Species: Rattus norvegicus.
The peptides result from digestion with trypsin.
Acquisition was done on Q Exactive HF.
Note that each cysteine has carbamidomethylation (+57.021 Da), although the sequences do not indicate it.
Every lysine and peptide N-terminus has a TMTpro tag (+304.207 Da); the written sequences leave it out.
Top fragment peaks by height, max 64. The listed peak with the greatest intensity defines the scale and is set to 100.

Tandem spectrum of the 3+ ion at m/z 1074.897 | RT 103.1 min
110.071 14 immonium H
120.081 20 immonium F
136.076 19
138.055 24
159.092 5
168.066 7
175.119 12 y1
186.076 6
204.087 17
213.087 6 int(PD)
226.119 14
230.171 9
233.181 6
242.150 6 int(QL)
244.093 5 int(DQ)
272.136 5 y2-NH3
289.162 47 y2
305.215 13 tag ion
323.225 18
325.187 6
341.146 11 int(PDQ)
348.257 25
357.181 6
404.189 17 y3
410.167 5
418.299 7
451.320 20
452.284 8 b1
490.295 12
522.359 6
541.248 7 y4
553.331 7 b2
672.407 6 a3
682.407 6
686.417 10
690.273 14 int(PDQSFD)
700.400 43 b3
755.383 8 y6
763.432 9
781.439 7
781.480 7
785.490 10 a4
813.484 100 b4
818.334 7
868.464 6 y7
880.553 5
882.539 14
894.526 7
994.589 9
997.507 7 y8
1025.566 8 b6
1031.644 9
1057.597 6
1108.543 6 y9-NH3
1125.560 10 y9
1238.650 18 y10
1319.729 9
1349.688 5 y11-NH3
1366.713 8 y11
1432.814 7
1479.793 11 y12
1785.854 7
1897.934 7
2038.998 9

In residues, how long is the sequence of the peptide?
The peptide has 24 residues.

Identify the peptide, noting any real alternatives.
FTFIPDQSFDQLLQLQEITLHN[Deamidated]NR (confident)

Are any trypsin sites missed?
Missed cleavages: none.

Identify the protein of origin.
Oligodendrocyte-myelin glycoprotein (Omg, F7EYB9), residues 206 to 229 (other genes whose proteins hold it: 1).